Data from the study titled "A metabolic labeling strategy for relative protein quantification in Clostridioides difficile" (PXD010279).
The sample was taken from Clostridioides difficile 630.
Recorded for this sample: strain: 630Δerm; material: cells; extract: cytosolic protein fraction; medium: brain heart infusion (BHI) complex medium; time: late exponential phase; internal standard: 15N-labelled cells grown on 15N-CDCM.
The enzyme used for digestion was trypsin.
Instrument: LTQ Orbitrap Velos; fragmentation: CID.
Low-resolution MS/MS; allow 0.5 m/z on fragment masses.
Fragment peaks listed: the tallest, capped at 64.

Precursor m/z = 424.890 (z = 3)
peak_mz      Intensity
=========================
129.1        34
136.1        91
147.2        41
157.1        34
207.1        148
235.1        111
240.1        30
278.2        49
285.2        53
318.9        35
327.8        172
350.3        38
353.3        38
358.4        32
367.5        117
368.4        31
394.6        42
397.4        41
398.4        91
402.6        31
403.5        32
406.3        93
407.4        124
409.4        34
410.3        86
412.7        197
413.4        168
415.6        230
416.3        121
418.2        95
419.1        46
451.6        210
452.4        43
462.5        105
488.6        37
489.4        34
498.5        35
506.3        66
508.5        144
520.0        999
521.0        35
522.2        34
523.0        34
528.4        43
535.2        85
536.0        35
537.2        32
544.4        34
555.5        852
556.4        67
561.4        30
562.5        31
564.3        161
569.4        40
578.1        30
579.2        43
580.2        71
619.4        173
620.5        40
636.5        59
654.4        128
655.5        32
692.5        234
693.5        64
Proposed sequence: YADVGIVGDVHK (prob. 99%)
Share of listed intensity explained: 49% | Backbone bonds with an ion: 7 of 11 | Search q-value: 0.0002 | Order taken from the database: Y1-A2, V7-G8, D9-H11
Fragment matches:
immonium Y 136.1
y1 147.2
a2 207.1
b2 235.1
y6++ 327.8
b3 350.3
y8++ 412.7
y9++ 462.5
y4 498.5
b5 506.3
y10++ 520.0
y5 or y11++ 555.5
b6 619.4
b6 isotope 620.5
y6 654.4
y6 isotope 655.5